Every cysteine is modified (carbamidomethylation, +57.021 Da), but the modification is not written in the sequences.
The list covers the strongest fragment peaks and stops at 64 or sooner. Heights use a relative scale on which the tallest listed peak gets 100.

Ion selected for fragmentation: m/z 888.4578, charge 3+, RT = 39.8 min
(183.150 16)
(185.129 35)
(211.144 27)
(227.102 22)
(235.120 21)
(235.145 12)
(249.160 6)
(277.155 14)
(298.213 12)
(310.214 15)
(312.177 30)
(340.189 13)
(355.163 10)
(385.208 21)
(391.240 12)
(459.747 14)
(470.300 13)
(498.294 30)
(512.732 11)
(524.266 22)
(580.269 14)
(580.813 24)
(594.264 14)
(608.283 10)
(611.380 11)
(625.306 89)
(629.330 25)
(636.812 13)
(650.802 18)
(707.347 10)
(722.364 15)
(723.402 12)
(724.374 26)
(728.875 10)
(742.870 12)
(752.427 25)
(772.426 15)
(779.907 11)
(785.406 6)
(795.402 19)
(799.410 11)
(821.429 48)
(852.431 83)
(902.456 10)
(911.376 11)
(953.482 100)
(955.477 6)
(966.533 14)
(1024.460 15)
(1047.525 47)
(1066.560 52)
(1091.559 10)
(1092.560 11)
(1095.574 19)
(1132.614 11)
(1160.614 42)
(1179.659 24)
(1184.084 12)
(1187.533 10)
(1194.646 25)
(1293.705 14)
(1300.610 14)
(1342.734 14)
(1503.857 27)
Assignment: ALIPHCSEGKDLYILTGAVPSEHR (probable)
Elemental formula: C117H187N33O36S
Theoretical neutral mass: 2662.3537 Da
Error: -0.8 ppm
Bonds covered: 11 of 23
Protein match: Endonuclease domain-containing 1 protein (Endod1, Q8C522)
Position in protein: 185-208
Organism: Mus musculus
Observed mass: 2662.352 Da
Order not shown by the fragments: A1-L2, P4-L12, P20-E22, H23-R24
Marked peaks:
(183.150 16) "?"
(185.129 35) "b2"
(211.144 27) "?"
(227.102 22) "?"
(235.120 21) "?"
(235.145 12) "?"
(249.160 6) "?"
(277.155 14) "?"
(298.213 12) "b3"
(310.214 15) "?"
(312.177 30) "y2"
(340.189 13) "?"
(355.163 10) "?"
(385.208 21) "?"
(391.240 12) "?"
(459.747 14) "?"
(470.300 13) "?"
(498.294 30) "?"
(512.732 11) "?"
(524.266 22) "?"
(580.269 14) "?"
(580.813 24) "?"
(594.264 14) "?"
(608.283 10) "y5-17"
(611.380 11) "?"
(625.306 89) "y5"
(629.330 25) "?"
(636.812 13) "?"
(650.802 18) "?"
(707.347 10) "y6-17"
(722.364 15) "?"
(723.402 12) "?"
(724.374 26) "y6"
(728.875 10) "?"
(742.870 12) "b13(2+)"
(752.427 25) "?"
(772.426 15) "?"
(779.907 11) "?"
(785.406 6) "?"
(795.402 19) "y7"
(799.410 11) "b14(2+)"
(821.429 48) "?"
(852.431 83) "y8"
(902.456 10) "?"
(911.376 11) "?"
(953.482 100) "y9"
(955.477 6) "?"
(966.533 14) "?"
(1024.460 15) "?"
(1047.525 47) "?"
(1066.560 52) "y10"
(1091.559 10) "?"
(1092.560 11) "?"
(1095.574 19) "?"
(1132.614 11) "?"
(1160.614 42) "?"
(1179.659 24) "y11"
(1184.084 12) "?"
(1187.533 10) "?"
(1194.646 25) "?"
(1293.705 14) "?"
(1300.610 14) "?"
(1342.734 14) "y12"
(1503.857 27) "?"

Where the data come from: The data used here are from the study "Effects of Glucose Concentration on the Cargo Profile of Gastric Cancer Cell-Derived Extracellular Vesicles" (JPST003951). The sample was obtained from Mus musculus. Experimental condition: strain: GAN-KP gastric cancer cells; material: extracellular vesicles from conditioned medium. Protease: trypsin. Analysis was carried out on Q Exactive.